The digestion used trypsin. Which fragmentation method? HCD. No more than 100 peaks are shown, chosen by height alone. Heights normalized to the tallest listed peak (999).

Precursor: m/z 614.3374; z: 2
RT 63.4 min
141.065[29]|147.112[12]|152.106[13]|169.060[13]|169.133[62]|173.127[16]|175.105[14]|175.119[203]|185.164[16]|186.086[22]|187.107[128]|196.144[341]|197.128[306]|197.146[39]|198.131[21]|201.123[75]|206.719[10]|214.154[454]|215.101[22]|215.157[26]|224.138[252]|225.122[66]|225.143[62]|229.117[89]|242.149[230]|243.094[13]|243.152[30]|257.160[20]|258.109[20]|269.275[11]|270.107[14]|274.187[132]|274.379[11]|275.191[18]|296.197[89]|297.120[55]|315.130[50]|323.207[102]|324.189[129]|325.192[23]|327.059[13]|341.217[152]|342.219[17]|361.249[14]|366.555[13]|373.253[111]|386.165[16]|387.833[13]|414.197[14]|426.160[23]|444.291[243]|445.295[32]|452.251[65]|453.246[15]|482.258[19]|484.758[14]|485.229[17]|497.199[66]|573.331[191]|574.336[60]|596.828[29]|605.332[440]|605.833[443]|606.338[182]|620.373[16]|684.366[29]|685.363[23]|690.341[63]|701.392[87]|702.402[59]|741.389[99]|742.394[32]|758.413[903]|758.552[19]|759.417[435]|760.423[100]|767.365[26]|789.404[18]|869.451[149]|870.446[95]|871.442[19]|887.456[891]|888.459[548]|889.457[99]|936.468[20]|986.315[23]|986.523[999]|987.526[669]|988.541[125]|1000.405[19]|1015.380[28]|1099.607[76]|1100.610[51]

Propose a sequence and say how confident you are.
QLVEGQEAVVR
Confidence: 0.99

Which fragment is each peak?
y1 +R	175.12
y2 +V	274.19
y3 +V	373.25
y4 +A	444.29
y5 +E	573.33
y6 +Q	701.39
y7 +G	758.41
y8 +E	887.46
y9 +V	986.52
y10 +L	1099.61
b2 +QL	242.15
b3 +V	341.22
y2-NH3	257.16
y6-NH3	684.37
y7-NH3	741.39
y8-H2O	869.45
y9-H2O 2+	484.76
b2-H2O	224.14
b2-NH3	225.12
b3-H2O	323.21
b3-NH3	324.19
b4-H2O	452.25
b9-H2O	936.47
a2	214.15
parent-H2O 2+	605.33
internal-GQ	186.09
internal-VE-CO	201.12
internal-VE	229.12
internal-QE	258.11
internal-EGQ-H2O	297.12
internal-EGQ	315.13
internal-GQEA	386.17
internal-VEGQ	414.20
a2 M+1	215.16
b2-H2O M+1	225.14
b2 M+1	243.15
y2 M+1	275.19
b3-NH3 M+1	325.19
b3 M+1	342.22
y4 M+1	445.30
y5 M+1	574.34
parent-H2O 2+ M+1	605.83
parent-H2O 2+ M+2	606.34
y6-NH3 M+1	685.36
y7-NH3 M+1	742.39
y7 M+1	759.42
y7 M+2	760.42
y8 M+1	888.46
y8 M+2	889.46
y9 M+1	987.53
y10 M+1	1100.61

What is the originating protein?
DNA starvation/stationary phase protection protein (B9G79_12565, A0A1Z3NA38, Bdellovibrio bacteriovorus), residues 117 to 127.

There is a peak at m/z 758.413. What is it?
You are looking at y7 at m/z 758.413, which corresponds to the last 7 residues (GQEAVVR), charge 1+.

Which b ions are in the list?
b2 and b3.